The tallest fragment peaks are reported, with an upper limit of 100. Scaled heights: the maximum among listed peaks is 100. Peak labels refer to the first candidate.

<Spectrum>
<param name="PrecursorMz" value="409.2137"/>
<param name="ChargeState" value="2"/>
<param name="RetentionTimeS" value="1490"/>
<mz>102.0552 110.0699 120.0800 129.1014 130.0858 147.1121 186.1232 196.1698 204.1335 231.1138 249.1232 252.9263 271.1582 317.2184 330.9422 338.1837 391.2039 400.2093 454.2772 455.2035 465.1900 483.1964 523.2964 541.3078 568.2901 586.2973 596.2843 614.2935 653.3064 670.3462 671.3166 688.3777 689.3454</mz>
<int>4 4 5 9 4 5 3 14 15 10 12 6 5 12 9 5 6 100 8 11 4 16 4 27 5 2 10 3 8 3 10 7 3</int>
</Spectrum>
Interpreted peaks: 147.1121 (y1); 204.1335 (y2); 317.2184 (y3); 454.2772 (y4); 541.3078 (y5); 271.1582 (y5++); 688.3777 (y6); 614.2935 (b5); 671.3166 (b6); 129.1014 (y1-H2O); 130.0858 (y1-NH3); 186.1232 (y2-H2O); 523.2964 (y5-H2O); 483.1964 (b4-H2O); 596.2843 (b5-H2O); 653.3064 (b6-H2O); 102.0552 (a1); 249.1232 (a2); 586.2973 (a5); 400.2093 (precursor-H2O++); 338.1837 (internal-SHL); 110.0699 (imm H); 120.0800 (imm F)
Peptide candidates: {"EFSHLGK": "99%"}
PTMs: none
Molecular formula: C37H56N10O11
Theoretical neutral mass: 816.4130 Da
Matched intensity: 80%
Backbone bonds with an ion: 6 of 6
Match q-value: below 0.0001
Order taken from the database: none

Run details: The study covers Homo sapiens and Trypanosoma cruzi cruzi. Proteolytic enzyme: trypsin. Acquisition was done on TripleTOF 6600.